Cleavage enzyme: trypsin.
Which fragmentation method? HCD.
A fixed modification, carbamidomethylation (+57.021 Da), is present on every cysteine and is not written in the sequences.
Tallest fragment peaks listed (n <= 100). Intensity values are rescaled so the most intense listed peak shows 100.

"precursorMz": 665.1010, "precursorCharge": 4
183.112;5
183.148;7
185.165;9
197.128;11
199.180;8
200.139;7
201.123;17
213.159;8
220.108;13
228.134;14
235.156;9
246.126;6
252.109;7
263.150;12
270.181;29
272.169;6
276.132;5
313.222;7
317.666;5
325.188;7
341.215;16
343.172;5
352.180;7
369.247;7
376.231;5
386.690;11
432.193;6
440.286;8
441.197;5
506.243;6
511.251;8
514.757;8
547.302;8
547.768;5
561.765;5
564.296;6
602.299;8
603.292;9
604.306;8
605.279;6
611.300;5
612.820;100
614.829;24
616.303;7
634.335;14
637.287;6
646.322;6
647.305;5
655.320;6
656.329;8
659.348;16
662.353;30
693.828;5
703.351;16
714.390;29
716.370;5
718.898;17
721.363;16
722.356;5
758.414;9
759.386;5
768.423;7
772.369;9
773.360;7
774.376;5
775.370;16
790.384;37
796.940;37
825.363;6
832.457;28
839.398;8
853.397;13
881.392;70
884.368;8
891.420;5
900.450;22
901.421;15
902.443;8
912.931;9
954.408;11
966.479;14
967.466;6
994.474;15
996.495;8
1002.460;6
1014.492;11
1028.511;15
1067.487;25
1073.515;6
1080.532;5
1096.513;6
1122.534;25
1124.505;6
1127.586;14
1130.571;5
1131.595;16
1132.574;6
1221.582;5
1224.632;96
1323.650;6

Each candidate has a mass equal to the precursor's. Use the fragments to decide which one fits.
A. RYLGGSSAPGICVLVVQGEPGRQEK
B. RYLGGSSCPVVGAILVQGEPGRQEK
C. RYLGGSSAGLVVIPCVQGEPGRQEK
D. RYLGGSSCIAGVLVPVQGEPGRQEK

Option: D; peptide: RYLGGSSCIAGVLVPVQGEPGRQEK. Ion types: b and y; matched: 11 for A, 12 for B, 10 for C and 24 for D.

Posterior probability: 0.99
Peak assignments:
612.82 → y11++
1224.63 → y11
881.39 → b8
796.94 → y15++
662.35 → y12++
270.18 → int. GVL
714.39 → y6
832.46 → y16++
1122.53 → b11
900.45 → y8
718.90 → y13++
341.22 → int. IAGV
721.36 → b7
703.35 → b7-H2O
1028.51 → y9
994.47 → b9
966.48 → a9
634.34 → b6
1127.59 → y10
228.13 → int. VQ
853.40 → a8
197.13 → int. VP
185.17 → int. VL-CO
547.30 → b5
514.76 → y9++
604.31 → y11-NH3++
213.16 → int. VL
602.30 → b12-H2O++
511.25 → int. PVQGE
200.14 → int. VQ-CO
325.19 → int. PVQ
369.25 → int. GVLV
352.18 → b7-H2O++
768.42 → y14++
564.30 → y10++
432.19 → b8-H2O++
506.24 → y9-NH3++
561.77 → b11++
1221.58 → b12
611.30 → b12++
441.20 → b8++
317.67 → b6++